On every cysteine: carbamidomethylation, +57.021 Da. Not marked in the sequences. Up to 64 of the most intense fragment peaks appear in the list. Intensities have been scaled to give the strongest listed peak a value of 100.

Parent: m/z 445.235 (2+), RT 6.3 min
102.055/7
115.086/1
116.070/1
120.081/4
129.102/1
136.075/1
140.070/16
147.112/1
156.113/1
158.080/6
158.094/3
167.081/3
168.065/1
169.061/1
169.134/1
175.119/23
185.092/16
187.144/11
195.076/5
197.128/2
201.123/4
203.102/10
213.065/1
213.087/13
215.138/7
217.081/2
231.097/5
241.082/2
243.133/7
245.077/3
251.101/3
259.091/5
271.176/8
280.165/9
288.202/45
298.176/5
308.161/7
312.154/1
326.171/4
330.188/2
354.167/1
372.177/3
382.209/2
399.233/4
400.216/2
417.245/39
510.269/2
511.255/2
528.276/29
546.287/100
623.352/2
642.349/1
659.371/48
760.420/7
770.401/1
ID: ETIEELR - secure, 99%
Calculated mass: 888.4553 Da
Backbone bonds with an ion: 6 of 6
Precursor neutral mass: 888.455 Da
Identified fragments:
102.055	a1
158.094	y1-NH3
175.119	y1
187.144	internal TI-CO
197.128	internal TI-H2O
203.102	a2
213.087	b2-H2O
215.138	internal TI
231.097	b2
241.082	internal EE-H2O
243.133	internal IE
259.091	internal EE
271.176	y2-NH3
288.202	y2
326.171	b3-H2O
330.188	y5++
354.167	internal IEE-H2O
372.177	internal IEE
399.233	y3-H2O
400.216	y3-NH3
417.245	y3
528.276	y4-H2O
546.287	y4
642.349	y5-NH3
659.371	y5
760.420	y6

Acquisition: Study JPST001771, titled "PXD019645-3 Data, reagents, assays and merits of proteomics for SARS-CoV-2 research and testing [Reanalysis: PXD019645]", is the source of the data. Conditions of this sample: material: cells. The protease used was trypsin. Measured on Orbitrap Fusion Lumos.